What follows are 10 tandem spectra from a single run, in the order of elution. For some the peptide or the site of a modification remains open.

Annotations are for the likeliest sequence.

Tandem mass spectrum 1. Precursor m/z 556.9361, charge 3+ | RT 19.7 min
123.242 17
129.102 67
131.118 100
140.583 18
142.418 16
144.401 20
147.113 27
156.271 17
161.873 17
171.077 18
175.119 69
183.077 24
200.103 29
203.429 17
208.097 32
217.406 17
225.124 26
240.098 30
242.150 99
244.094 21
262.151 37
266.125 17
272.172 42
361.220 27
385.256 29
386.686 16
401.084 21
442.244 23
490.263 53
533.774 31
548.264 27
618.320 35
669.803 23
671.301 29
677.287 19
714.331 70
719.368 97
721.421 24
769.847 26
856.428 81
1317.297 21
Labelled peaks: y1 +R = 175.119 | y2 +S = 262.151 | y3 +V = 361.220 | y4 +E = 490.263 | y5 +Q = 618.320 | y6 +T = 719.368 | y7 +H = 856.428 | y12^2 = 714.331 | b2 +LQ = 242.150 | y9-H2O^2 = 548.264 | y11-H2O^2 = 669.803 | y13-NH3^2 = 769.847 | b2-NH3 = 225.124 | QA internal = 200.103 | QD internal = 244.094 | QH internal = 266.125
Peptide: LQAQDEQHTQEVSR (prob. 0.99)

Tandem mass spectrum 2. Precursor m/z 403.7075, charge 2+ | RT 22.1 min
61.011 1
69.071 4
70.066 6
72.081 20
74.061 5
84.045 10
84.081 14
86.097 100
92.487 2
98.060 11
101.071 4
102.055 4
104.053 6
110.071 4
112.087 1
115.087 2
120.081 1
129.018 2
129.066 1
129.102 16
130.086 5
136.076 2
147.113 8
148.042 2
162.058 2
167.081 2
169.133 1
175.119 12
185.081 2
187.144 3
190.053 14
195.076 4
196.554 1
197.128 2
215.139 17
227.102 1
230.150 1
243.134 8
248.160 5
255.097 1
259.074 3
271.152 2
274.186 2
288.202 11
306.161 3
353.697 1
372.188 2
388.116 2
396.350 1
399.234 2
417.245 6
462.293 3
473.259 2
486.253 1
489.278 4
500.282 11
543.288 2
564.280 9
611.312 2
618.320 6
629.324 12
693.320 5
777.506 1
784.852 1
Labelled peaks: no assignments
Peptide: no confident match

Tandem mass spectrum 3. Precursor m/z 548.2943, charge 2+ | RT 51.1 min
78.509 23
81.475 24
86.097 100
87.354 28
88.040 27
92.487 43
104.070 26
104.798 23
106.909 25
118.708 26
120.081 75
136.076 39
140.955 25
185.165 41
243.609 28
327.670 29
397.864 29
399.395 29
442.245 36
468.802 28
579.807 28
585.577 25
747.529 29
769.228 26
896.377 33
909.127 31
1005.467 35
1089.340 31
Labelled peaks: no assignments
Peptide: not identified

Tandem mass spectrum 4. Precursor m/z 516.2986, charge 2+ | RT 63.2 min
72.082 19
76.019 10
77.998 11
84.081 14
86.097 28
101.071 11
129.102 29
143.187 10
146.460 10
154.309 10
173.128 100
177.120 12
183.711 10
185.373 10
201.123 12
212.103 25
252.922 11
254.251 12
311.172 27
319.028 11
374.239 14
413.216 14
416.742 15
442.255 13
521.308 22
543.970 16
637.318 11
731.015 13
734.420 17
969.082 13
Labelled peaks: y3 +INK = 374.239 | y4 +F = 521.308 | y6 +NV = 734.420 | b2 +TV = 201.123 | y1-H2O = 129.102 | a2 = 173.128 | PN internal = 212.103 | VPN internal = 311.172 | imm(V) = 72.082 | imm(K-NH3) = 84.081 | imm(L/I) = 86.097
Peptide: TVPNVFINK (prob. 0.75) / none of these (prob. 0.25)

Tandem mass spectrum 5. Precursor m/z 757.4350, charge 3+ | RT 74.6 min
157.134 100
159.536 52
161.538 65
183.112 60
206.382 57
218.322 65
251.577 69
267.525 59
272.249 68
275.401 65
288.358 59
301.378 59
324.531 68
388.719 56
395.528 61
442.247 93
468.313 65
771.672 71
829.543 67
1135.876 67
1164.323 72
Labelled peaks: no assignments
Peptide: unassigned

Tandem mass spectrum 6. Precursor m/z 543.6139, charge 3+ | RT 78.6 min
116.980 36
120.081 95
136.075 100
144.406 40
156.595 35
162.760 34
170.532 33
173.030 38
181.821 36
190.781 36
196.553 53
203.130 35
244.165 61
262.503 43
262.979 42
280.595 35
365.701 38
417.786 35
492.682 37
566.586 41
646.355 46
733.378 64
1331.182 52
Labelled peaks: y6 = 646.355 | b7 = 733.378 | imm(F) = 120.081 | imm(Y) = 136.075
Peptide: QLFSSLGYSAQTQAK (prob. 0.60) / none of these (prob. 0.40)

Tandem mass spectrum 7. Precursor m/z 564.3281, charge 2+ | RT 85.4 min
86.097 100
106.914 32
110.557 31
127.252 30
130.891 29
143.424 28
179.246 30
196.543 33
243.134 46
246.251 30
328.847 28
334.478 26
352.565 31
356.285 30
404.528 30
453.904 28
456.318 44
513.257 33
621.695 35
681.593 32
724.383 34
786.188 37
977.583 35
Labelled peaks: y4 = 456.318 | b2 +LE = 243.134 | imm(L/I) = 86.097
Peptide: LEGMLQPLVK (prob. 0.60) / none of these (prob. 0.40)

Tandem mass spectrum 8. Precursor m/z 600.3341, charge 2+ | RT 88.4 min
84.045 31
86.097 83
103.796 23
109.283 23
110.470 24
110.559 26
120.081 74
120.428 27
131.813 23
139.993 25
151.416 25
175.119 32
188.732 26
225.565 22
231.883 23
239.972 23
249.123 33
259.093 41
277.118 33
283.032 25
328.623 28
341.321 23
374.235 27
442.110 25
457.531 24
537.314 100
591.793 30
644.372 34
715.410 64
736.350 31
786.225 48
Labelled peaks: y1 +R = 175.119 | y6 = 644.372 | y7 +A = 715.410 | b2 +EE = 259.093 | imm(E-H2O) = 84.045 | imm(L/I) = 86.097
Peptide: EELLAAEGVLR (prob. 0.70) / none of these (prob. 0.30)

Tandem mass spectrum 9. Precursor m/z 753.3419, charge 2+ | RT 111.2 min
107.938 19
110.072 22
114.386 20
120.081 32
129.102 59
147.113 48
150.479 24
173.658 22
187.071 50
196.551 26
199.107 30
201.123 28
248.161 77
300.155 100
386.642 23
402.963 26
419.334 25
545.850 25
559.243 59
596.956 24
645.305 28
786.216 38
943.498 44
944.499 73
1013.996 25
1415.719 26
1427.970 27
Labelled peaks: no assignments
Peptide: no reliable match

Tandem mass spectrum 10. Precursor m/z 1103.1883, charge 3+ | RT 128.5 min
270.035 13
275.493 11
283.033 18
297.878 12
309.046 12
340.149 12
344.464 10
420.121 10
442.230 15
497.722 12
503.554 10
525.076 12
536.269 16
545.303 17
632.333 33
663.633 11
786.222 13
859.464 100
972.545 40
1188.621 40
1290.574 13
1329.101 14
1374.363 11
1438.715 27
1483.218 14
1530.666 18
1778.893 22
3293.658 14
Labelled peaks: y4 = 545.303 | y5 +S = 632.333 | y8 +GGL = 859.464 | y9 +I = 972.545 | y11 +SE = 1188.621 | y13 +SY = 1438.715 | y17 = 1778.893 | b5-H2O = 536.269
Peptide: EVDPLVYNMSHEDPGSVSYSEIGGLSEQIR (prob. 0.60) / none of these (prob. 0.40)

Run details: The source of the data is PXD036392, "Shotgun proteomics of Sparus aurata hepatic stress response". The sample derives from Sparus aurata. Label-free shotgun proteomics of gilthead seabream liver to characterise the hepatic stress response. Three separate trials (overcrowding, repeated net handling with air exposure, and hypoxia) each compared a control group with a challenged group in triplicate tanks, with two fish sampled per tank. Recorded for this sample: material: liver; trial: hypoxia; time: 48 h. Digested with trypsin. Instrument | Q Exactive.